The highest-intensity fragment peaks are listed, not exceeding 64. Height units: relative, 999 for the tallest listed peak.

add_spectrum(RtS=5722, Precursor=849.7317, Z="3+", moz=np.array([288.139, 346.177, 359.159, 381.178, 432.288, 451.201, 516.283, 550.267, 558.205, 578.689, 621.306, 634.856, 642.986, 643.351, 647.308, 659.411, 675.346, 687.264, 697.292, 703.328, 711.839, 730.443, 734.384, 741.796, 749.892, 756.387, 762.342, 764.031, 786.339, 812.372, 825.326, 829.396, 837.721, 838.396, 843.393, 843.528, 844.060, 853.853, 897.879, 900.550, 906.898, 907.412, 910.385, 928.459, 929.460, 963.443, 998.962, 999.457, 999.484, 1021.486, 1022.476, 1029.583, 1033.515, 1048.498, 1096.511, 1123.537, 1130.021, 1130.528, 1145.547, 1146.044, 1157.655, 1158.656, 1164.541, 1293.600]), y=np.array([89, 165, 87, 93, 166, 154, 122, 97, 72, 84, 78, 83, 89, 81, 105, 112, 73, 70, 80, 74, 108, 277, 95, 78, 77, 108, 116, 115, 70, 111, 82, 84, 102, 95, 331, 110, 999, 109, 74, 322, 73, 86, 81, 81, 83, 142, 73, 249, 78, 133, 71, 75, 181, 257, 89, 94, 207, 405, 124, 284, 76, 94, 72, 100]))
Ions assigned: {"precursor-NH3+++": 844.060, "y21++": 1130.528, "y19++": 999.457, "y11-H2O": 1033.515, "b3": 451.201, "y13-H2O++": 647.308, "y13-H2O": 1293.600, "b4": 550.267, "b6": 734.384, "b2": 288.139, "b5": 621.306, "y12-H2O": 1164.541}
Peptide matches:
1. LC(+71.04)YVALDFEQ(-17.03)EMATAASSSSLEK (doubtful, 25%)
Observed mass: 2546.173 Da

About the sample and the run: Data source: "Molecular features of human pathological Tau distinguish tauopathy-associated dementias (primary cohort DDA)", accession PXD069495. The sample was taken from Homo sapiens. Recorded for this sample: material: cerebral cortex; clinical group: chronic traumatic encephalopathy; extract: sarkosyl-insoluble fraction. Protein digestion was performed with trypsin. Source instrument: timsTOF Pro.